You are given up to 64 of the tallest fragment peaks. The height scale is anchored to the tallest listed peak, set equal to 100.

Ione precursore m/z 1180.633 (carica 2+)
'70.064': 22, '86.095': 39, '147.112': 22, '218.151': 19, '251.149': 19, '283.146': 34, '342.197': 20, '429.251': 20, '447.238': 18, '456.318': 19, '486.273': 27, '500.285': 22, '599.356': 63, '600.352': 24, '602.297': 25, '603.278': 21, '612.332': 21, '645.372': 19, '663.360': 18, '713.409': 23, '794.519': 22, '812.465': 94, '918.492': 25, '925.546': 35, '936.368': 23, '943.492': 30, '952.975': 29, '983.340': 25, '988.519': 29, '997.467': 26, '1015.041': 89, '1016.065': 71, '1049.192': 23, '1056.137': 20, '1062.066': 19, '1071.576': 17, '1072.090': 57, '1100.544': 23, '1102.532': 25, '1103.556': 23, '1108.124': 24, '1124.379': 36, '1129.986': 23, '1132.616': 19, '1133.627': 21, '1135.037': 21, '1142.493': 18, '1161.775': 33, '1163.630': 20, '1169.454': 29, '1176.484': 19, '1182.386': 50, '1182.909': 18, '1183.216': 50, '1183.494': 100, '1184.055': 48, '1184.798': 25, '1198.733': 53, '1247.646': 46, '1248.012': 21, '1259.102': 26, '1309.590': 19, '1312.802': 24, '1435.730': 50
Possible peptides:
1. FALPAVNVISTDTINSVLESAAK: confident, 99%
Calculated monoisotopic mass: 2359.2635 Da; From protein: Fructose-bisphosphate aldolase (fbaA, G4T0J9); Species: Methylotuvimicrobium alcaliphilum; Precursor neutral mass: 2359.251 Da
Peaks accounted for:
mz,ion
70.06,imm. P
86.10,imm. L/I
147.11,y1
218.15,y2
429.25,b4
500.29,b5
599.36,b6
713.41,b7
812.47,b8
918.49,y9
925.55,b9
1015.04,y20 2+
1071.58,y21 2+
1132.62,y11
1133.63,y11 isotope
1247.65,y12
1435.73,y14

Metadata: The biological material was derived from Methylotuvimicrobium alcaliphilum 20Z. Experimental condition: material: cells; medium: Pi medium with methane. The proteins had been digested by trypsin. Run on 6550 iFunnel Q-TOF LC/MS.